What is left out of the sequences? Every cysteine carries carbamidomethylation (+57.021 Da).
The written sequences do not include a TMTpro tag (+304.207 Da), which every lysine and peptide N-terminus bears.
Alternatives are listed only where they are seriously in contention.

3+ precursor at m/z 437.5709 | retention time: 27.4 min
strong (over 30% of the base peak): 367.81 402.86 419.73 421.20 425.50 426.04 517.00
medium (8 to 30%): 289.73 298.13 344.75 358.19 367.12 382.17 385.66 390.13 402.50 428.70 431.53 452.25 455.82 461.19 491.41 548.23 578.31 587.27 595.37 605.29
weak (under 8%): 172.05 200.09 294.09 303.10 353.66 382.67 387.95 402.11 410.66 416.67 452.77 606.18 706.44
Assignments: 390.13 is y3 +SQR; 461.19 is y4 +A; 548.23 is y5 +S; 605.29 is y6 +G; 367.12 is y7 2+ +Q; 410.66 is y8 2+ +S; 491.41 is b2 +SV; 578.31 is b3 +S; 706.44 is b4 +Q; 382.17 is b5 2+ +G; 426.04 is b6 2+ +S; 587.27 is y6-H2O; 294.09 is y6-H2O 2+; 358.19 is y7-H2O 2+; 416.67 is b6-H2O 2+; 452.25 is b7-H2O 2+; 431.53 is parent-H2O 3+; 606.18 is y6 M+1
Ranked matches:
* SVSQGSASQR (99%)
Molecular formula: C46[13C]7H92N16[15N]2O20
Theoretical neutral mass: 1309.6911 Da
Share of listed intensity explained: 34%
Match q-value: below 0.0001
Protein: NADH-ubiquinone oxidoreductase chain C (KY5_4751, A0A291QDJ0)
Observed mass: 1309.691 Da
Order not fixed by the main ion series: S1-V2, S8-R10

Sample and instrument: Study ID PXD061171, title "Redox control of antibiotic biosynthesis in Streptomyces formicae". Sample: Streptomyces formicae. Sample conditions: material: whole-cell biomass; medium: SFM agar; time: 5 days growth. Proteins were subjected to digestion with trypsin. The mass spectrometer used was Orbitrap Eclipse, with CID as the fragmentation method. Expect fragment mass errors of up to 0.5 m/z.